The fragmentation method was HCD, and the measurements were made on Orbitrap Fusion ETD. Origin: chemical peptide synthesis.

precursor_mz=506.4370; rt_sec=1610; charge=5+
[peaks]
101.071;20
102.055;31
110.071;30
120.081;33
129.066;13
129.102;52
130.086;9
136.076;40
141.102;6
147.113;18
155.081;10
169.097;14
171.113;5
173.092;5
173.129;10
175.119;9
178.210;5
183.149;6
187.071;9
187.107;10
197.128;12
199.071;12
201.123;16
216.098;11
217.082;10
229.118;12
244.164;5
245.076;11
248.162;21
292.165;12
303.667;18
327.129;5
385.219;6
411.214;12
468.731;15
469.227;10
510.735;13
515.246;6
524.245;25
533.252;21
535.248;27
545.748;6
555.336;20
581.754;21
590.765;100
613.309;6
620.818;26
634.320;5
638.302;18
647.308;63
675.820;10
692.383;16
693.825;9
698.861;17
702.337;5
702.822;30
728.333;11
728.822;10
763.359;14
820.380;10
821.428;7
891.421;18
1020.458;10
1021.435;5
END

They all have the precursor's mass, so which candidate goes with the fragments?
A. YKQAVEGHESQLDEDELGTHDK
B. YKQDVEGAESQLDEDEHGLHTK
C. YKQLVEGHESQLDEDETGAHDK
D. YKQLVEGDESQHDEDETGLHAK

B, i.e. YKQDVEGAESQLDEDEHGLHTK. Totals of matched b and y ions: 2 for A, 18 for B, 2 for C and 2 for D.

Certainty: near certain, 99%
Ions assigned:
m/z 147.113: y1
m/z 248.162: y2
m/z 385.219: y3
m/z 692.383: y6
m/z 821.428: y7
m/z 411.214: y7^2
m/z 468.731: y8^2
m/z 533.252: y9^2
m/z 590.765: y10^2
m/z 647.308: y11^2
m/z 292.165: b2
m/z 535.248: b4
m/z 634.320: b5
m/z 763.359: b6
m/z 820.380: b7
m/z 891.421: b8
m/z 1020.458: b9
m/z 510.735: b9^2
m/z 129.102: y1-18
m/z 130.086: y1-17
m/z 524.245: y9-18^2
m/z 581.754: y10-18^2
m/z 638.302: y11-18^2
m/z 702.337: y12-18^2
m/z 702.822: y12-17^2
m/z 129.066: int. GA
m/z 171.113: int. GL
m/z 187.071: int. EG
m/z 199.071: int. ES-18
m/z 201.123: int. VE-28
m/z 216.098: int. SQ
m/z 217.082: int. ES
m/z 229.118: int. VE
m/z 245.076: int. DE
m/z 101.071: imm Q
m/z 102.055: imm E
m/z 110.071: imm H
m/z 136.076: imm Y
m/z 469.227: y8^2+i